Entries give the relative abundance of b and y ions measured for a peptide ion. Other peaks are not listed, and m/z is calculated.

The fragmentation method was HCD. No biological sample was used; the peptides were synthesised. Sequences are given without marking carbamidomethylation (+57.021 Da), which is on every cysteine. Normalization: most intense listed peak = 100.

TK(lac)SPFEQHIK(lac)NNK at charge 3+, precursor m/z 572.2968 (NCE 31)
131.081 17 y2++
147.113 31 y1
261.156 37 y2
302.171 72 b2
375.199 49 y3
389.203 50 b3
486.256 2 b4
541.783 13 y8++
575.315 69 y4
615.317 19 y9++
663.844 97 y10++
688.399 34 y5
707.360 100 y11++
807.418 13 y12++
825.458 30 y6
953.516 4 y7
1027.484 2 b8
1082.559 13 y8
1229.627 4 y9
1326.680 1 y10

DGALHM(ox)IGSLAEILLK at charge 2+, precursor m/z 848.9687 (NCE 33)
147.113 96 y1
173.056 1 b2
244.093 5 b3
260.197 100 y2
373.281 3 y3
494.236 5 b5
541.769 2 b11++
606.290 2 b12++
641.271 2 b6
670.884 3 y12++
754.355 3 b7
791.455 2 y15++
943.582 3 y9
1011.493 72 b10
1056.666 3 y10
1082.530 2 b11
1211.573 7 b12
1324.657 2 b13

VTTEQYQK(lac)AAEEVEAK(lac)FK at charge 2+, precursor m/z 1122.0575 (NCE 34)
147.113 26 y1
201.123 100 b2
294.181 51 y2
494.297 45 y3
565.334 55 y4
694.377 32 y5
722.336 12 b6
793.445 18 y6
922.488 19 y7
1051.531 22 y8
1193.605 57 y10
1393.721 31 y11
1521.780 19 y12
1684.843 15 y13

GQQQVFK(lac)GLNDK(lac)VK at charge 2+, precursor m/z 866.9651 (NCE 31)
147.113 42 y1
186.087 73 b2
246.181 70 y2
314.146 34 b3
423.240 1 y7++
442.204 32 b4
446.297 29 y3
541.273 31 b5
561.324 16 y4
644.320 6 b11++
675.367 32 y5
688.341 15 b6
744.378 4 b12++
788.451 10 y6
838.454 1 y13++
845.473 100 y7
888.457 3 b7
1045.589 31 y8
1058.563 2 b9
1192.657 46 y9
1287.633 1 b11
1291.726 30 y10
1419.784 3 y11
1586.817 2 b13